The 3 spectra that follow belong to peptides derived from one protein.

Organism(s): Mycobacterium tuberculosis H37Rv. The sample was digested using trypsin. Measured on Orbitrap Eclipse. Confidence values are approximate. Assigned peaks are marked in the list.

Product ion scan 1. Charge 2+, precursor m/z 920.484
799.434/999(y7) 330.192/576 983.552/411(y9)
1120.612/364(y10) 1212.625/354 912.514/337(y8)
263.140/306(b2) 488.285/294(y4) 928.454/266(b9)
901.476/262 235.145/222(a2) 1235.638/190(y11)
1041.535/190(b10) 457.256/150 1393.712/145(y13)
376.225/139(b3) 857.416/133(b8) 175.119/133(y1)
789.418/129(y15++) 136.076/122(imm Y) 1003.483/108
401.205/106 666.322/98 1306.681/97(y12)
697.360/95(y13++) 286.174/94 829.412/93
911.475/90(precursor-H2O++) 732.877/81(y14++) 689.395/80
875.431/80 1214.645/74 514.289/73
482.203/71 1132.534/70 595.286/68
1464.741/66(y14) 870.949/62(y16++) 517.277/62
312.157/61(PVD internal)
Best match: VYLASADHAIPVDEIAR (99%)

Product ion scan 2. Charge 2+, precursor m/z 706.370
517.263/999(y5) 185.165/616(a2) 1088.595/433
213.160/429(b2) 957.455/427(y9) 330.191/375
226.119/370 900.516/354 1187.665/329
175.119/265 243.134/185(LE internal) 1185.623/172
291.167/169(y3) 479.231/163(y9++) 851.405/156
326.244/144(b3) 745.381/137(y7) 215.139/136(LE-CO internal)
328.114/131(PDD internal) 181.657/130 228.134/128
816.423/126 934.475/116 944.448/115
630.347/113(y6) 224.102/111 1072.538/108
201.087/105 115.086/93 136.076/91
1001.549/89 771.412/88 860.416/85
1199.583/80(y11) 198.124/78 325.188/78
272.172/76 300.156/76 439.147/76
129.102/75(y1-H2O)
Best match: IVLEPDDIPESGK (99%)

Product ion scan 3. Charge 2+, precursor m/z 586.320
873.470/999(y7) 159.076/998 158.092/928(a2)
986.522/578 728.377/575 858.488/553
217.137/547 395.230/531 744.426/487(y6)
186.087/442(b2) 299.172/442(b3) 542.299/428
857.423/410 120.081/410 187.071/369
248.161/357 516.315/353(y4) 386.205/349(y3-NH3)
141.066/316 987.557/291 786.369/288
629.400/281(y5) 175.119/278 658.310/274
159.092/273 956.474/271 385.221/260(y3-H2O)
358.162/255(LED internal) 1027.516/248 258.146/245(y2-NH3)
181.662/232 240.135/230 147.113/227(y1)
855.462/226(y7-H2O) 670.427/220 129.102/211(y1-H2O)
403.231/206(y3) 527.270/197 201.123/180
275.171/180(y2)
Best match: NALEDLLQQK (99%)
Apparently also in the isolation window: MLEVEQAGIQMAGHSR (3+, m/z 586.29): 175.119 y1, 527.270 y5, 658.310 y6, 786.369 y7, 956.474 y9, 1027.516 y10

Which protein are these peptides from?
ESX-1 secretion-associated protein EspK (espK, P9WJC1).

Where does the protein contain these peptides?
NALEDLLQQK (171-180), VYLASADHAIPVDEIAR (542-558), IVLEPDDIPESGK (598-610).

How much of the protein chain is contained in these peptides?
They cover 5% of the protein, 40 of its 729 residues.